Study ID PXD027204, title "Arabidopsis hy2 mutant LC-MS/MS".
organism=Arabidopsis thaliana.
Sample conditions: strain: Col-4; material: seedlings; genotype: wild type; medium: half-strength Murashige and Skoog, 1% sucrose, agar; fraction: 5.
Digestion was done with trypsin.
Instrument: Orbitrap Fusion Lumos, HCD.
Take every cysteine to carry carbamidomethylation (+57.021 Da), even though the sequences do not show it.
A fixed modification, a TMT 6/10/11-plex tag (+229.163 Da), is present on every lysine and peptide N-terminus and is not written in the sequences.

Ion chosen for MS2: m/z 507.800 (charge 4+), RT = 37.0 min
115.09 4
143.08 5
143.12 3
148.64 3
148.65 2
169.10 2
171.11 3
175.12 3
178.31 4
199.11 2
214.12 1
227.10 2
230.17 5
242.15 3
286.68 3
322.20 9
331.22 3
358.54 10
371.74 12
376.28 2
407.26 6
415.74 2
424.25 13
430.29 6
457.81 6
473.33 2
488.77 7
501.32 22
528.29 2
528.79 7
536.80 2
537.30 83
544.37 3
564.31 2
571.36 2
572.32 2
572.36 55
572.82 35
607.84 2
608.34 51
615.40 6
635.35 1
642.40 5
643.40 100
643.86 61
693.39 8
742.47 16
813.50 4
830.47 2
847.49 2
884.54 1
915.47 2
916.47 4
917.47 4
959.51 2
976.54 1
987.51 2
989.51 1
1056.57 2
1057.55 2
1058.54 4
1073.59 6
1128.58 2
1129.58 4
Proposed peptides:
#1 TVAAAVAAAPENSNKR [0.90]
Molecular formula: C81[13C]8H152N24[15N]2O27
Theoretical neutral mass: 2027.1529 Da
Matched intensity: 87%
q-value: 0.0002
Stretches of unproven order: N12-K15
Fragment ions:
115.09 4 internal AA-CO
143.08 5 internal AA
143.12 3 internal VA-CO
148.64 3 unassigned
148.65 2 unassigned
169.10 2 internal AP
171.11 3 internal VA
175.12 3 y1
178.31 4 unassigned
199.11 2 internal PE-CO
214.12 1 internal AAA
227.10 2 internal PE
230.17 5 cleaved tag
242.15 3 internal VAA
286.68 3 unassigned
322.20 9 unassigned
331.22 3 b1
358.54 10 y7^3
371.74 12 unassigned
376.28 2 unassigned
407.26 6 unassigned
415.74 2 y5-NH3^2
424.25 13 y5^2
430.29 6 b2
457.81 6 unassigned
473.33 2 a3
488.77 7 y6^2
501.32 22 b3
528.29 2 y7-H2O^2
528.79 7 y7-NH3^2
536.80 2 unassigned
537.30 83 y7^2
544.37 3 a4
564.31 2 y8-NH3^2
571.36 2 unassigned
572.32 2 unassigned
572.36 55 b4
572.82 35 y8^2
607.84 2 unassigned
608.34 51 y9^2
615.40 6 a5
635.35 1 y10-NH3^2
642.40 5 unassigned
643.40 100 b5
643.86 61 y10^2
693.39 8 y11^2
742.47 16 b6
813.50 4 b7
830.47 2 y5-NH3
847.49 2 y5
884.54 1 b8
915.47 2 unassigned
916.47 4 unassigned
917.47 4 unassigned
959.51 2 y6-NH3
976.54 1 y6
987.51 2 unassigned
989.51 1 unassigned
1056.57 2 y7-NH3
1057.55 2 unassigned
1058.54 4 unassigned
1073.59 6 y7
1128.58 2 unassigned
1129.58 4 unassigned